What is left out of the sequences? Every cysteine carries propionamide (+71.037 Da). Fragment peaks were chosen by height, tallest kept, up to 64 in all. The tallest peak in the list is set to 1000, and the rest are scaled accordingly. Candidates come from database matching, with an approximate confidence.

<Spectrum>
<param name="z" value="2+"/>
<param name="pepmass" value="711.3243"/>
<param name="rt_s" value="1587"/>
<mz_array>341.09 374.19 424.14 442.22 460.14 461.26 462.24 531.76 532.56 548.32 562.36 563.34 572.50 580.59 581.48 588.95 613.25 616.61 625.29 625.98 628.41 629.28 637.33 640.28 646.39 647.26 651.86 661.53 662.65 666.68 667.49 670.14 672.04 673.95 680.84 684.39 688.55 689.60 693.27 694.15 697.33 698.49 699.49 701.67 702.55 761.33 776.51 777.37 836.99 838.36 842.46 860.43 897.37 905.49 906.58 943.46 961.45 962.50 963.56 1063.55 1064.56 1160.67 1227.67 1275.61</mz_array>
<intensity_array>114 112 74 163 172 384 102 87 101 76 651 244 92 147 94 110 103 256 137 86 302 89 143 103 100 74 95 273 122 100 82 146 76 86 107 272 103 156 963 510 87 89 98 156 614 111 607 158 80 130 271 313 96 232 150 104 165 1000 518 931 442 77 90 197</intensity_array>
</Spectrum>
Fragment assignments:
374.19,y3 +NIK
461.26,y4 +S
562.36,y5 +T
661.53,y6 +V
776.51,y7 +D
905.49,y8 +E
962.50,y9 +G
1063.55,y10 +T
532.56,y10++
625.29,y12++ +GE
460.14,b5
646.39,b7 +GE
761.33,b8 +D
860.43,b9 +V
961.45,b10 +T
1275.61,b13 +SNI
341.09,b4-H2O
442.22,b5-H2O
943.46,b10-H2O
702.55,precursor-H2O++
462.24,y4 isotope
563.34,y5 isotope
662.65,y6 isotope
777.37,y7 isotope
906.58,y8 isotope
963.56,y9 isotope
1064.56,y10 isotope
Proposed peptide: GDGETGEDVTSNIK
Probability correct: 99%
Other contenders: -
Mods: none
Intensity explained: 59%
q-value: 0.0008
Order not shown by the fragments: G1-D2, G3-E4, N12-I13

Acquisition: The sample: run type: fraction series; organism: Methanosaeta and Candidatus Velamenicoccus archaeovorus (enrichment culture); material: cells; medium: methanogenic medium with limonene as carbon source; fraction: gel slice 01. Enzymatic digestion was performed using trypsin. Measured on LTQ Orbitrap Velos (CID). The fragment scans are low resolution (about ±0.5 m/z).